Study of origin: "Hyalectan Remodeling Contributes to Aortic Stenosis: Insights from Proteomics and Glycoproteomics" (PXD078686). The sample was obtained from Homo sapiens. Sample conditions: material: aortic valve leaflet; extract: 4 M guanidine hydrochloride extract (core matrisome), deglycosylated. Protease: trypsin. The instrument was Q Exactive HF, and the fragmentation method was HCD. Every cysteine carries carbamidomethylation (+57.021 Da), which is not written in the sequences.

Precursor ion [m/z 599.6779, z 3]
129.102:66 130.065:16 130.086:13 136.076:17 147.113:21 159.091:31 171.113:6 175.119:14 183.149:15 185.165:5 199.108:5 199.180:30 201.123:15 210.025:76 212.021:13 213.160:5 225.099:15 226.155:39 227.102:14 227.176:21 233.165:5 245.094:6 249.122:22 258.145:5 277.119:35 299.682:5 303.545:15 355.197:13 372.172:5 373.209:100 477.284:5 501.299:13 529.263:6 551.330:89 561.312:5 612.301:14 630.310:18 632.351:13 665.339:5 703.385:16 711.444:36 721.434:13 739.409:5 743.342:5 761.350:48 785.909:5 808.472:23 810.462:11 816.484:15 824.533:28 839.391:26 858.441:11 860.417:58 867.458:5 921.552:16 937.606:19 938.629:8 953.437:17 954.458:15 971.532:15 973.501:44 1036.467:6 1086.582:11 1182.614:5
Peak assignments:
- y1+, 147.113
- y3+, 373.209
- y4+, 501.299
- y5++, 299.682
- y6+, 711.444
- y7+, 824.533
- y8+, 937.606
- b5+, 529.263
- b6+, 630.310
- b7+, 761.350
- b8+, 860.417
- b9+, 973.501
- b10+, 1086.582
- y1-H2O+, 129.102
- y1-NH3+, 130.086
- y2-H2O+, 258.145
- y3-H2O+, 355.197
- b6-H2O+, 612.301
- b7-H2O+, 743.342
- b7-H2O++, 372.172
Plausible peptides:
- KGDDITMVLILPKPEK: 0.99
Modifications: none
Precursor mass error: +0.1 ppm
Matched intensity: 41%
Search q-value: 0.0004
Species: Homo sapiens
Neutral mass: 1796.012 Da
Order taken from the database: K1-I5, P14-E15